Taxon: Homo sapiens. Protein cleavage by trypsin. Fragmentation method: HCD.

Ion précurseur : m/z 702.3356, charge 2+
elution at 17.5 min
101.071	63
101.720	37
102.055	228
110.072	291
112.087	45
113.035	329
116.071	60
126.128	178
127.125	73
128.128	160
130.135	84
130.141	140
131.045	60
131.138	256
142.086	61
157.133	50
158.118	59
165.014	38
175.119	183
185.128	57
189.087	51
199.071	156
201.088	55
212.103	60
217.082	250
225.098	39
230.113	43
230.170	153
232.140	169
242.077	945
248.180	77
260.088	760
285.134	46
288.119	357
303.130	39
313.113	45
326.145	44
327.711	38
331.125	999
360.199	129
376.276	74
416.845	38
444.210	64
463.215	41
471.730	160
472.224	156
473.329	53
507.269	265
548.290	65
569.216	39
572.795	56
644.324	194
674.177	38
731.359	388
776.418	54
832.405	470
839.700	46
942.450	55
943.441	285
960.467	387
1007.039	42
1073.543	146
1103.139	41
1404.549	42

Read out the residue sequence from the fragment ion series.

Precursor m/z = 702.3356, charge = 2+, neutral mass = 1402.657 Da.

y-ion ladder, read starting at the C-terminus, from H2O plus a proton (19.018):
y1 175.119: +156.101 = R
y2 232.140: +57.021 = G
y3 360.199: +128.059 = Q
y4 507.269: +147.070 = F
y5 644.324: +137.055 = H
y6 731.359: +87.035 = S
y7 832.405: +101.046 = T
y8 960.467: +128.062 = Q
y9 1073.543: +113.076 = L/I
From the last y ion to the whole peptide (MH+): 330.12 = an open gap

b series, read from the N-terminus, starting from a proton (1.007):
b1 131.045: +130.038 = S with the terminal +43.01
b2 260.088: +129.043 = E
b3 331.125: +71.037 = A
b4 444.210: +113.085 = L/I

The matching sequence is [Carbamyl]-SEAIQTSHFQGR, which has a calculated mass of 1402.659 Da. The ladders do not distinguish L from I.

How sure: near certain
Fragment matches: b3 = 331.125 | b2-H2O = 242.077 | b2 = 260.088 | y7 = 832.405 | y6 = 731.359 | y8 = 960.467 | immonium H = 110.072 | y8-NH3 = 943.441 | y4 = 507.269 | immonium E = 102.055 | y5 = 644.324 | y1 = 175.119 | y2 = 232.140 | y8-H2O 2+ = 471.730 | y8-NH3 2+ = 472.224 | y9 = 1073.543 | y3 = 360.199 | b4 = 444.210 | immonium Q = 101.071 | internal-QT-H2O = 212.103 | b1 = 131.045 | internal-AI = 185.128 | y10 2+ = 572.795 | internal-EA = 201.088 | y8-H2O = 942.450 | internal-TS = 189.087 | internal-AI-CO = 157.133 | internal-HF = 285.134 | immonium R-NH3 = 112.087 | b3-H2O = 313.113 | internal-TSH = 326.145 | internal-QT = 230.113 | internal-SH = 225.098 | a3 = 303.130